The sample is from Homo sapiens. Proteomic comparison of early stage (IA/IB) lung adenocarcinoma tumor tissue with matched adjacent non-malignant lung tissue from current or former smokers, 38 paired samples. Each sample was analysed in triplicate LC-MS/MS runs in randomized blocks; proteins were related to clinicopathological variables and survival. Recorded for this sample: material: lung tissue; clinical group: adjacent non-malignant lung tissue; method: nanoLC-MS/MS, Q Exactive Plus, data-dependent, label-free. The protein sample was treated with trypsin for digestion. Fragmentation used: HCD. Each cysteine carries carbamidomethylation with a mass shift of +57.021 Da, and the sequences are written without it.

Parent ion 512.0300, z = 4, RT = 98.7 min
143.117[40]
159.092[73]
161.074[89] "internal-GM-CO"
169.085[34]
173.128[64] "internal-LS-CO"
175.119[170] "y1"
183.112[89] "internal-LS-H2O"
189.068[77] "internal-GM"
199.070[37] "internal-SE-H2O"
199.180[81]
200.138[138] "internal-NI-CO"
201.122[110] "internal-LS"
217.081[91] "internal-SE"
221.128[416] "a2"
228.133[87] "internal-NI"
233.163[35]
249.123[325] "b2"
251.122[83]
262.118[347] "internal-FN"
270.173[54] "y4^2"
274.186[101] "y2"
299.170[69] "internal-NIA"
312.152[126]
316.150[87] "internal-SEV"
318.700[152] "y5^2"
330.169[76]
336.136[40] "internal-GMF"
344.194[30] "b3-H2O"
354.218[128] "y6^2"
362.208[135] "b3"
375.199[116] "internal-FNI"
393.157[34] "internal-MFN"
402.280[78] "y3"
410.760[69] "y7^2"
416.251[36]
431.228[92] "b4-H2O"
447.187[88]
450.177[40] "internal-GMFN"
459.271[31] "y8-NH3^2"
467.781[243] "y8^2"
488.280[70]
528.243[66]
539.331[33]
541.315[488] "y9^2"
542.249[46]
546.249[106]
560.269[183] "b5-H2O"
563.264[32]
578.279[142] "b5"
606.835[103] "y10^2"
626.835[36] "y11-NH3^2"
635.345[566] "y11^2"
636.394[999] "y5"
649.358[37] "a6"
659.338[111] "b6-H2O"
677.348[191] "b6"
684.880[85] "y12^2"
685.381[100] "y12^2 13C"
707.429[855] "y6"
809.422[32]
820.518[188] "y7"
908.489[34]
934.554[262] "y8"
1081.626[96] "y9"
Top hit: TFLSEVVGMFNIAPHKVR, probability 0.99
PTMs: none | Calculated mass: 2044.0928 Da | Bond coverage: 15 of 17 | Source protein: Collagen alpha-6(VI) chain (COL6A6, A6NMZ7)